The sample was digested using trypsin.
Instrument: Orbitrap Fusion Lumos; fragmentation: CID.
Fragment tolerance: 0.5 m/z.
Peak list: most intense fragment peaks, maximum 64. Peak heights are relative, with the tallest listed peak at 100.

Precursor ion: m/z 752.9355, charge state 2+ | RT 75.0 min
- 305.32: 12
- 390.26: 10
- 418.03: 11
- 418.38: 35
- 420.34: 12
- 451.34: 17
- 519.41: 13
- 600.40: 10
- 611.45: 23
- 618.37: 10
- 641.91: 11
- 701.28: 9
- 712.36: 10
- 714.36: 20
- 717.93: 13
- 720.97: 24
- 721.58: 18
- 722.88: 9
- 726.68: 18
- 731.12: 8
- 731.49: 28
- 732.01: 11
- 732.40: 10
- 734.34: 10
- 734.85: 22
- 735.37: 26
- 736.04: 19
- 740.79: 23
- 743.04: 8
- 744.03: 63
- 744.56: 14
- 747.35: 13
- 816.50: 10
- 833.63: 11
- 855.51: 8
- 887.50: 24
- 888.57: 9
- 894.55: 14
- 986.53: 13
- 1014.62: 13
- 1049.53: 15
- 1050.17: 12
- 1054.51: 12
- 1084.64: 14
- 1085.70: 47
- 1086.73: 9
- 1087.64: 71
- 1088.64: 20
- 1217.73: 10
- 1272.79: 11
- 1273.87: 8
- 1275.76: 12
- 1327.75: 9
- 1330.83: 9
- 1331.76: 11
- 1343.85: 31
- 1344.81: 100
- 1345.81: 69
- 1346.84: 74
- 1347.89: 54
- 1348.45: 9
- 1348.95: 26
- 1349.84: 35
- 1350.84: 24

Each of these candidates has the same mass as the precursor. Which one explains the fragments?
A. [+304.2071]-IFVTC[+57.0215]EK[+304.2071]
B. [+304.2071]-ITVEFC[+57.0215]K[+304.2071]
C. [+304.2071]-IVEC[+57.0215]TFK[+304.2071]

Choose B, [+304.2071]-ITVEFC[+57.0215]K[+304.2071].

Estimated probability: 99%
What each peak is:
390.26: a1+
418.38: b1+
451.34: y1+
519.41: b2+
600.40: b3-H2O+
611.45: y2+
618.37: b3+
744.03: precursor-H2O++
887.50: y4+
888.57: y4+ isotope
894.55: b5+
986.53: y5+
1054.51: b6+
1087.64: y6+
1088.64: y6+ isotope